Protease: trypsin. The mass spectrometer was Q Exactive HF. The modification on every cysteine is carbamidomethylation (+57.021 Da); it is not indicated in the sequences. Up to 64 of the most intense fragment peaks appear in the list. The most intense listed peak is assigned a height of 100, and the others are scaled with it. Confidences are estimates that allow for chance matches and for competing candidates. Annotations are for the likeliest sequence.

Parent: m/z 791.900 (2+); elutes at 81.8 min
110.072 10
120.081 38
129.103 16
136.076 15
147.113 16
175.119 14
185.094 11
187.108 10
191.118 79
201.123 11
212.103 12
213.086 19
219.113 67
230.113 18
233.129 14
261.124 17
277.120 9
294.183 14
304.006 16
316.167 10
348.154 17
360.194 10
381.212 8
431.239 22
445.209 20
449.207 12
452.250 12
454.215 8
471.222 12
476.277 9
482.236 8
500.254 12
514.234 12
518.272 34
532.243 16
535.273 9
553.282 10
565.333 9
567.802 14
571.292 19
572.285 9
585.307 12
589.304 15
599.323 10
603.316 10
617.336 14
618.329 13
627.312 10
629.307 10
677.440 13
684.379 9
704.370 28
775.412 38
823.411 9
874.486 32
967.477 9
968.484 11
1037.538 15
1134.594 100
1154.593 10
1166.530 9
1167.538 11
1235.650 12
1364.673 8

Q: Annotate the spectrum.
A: y1 (147.113) | y2 (294.183) | y3 (431.239) | y4 (518.272) | y5 (617.336) | y6 (704.370) | y7 (775.412) | y8 (874.486) | y9 (1037.538) | y10 (1134.594) | y10²⁺ (567.802) | y11 (1235.650) | y11²⁺ (618.329) | y12 (1364.673) | b2 (219.113) | b3 (348.154) | b4 (449.207) | y1-H2O (129.103) | y4-H2O (500.254) | y5-H2O (599.323) | a2 (191.118) | SV internal (187.108) | PY-CO internal (233.129) | PY internal (261.124) | FE internal (277.120) | PYV internal (360.194) | immonium H (110.072) | immonium F (120.081) | immonium Y (136.076)

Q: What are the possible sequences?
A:
* AFETPYVASVSHFK	0.99

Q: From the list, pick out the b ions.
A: b2, b3 and b4.

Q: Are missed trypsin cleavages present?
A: Missed sites: 0.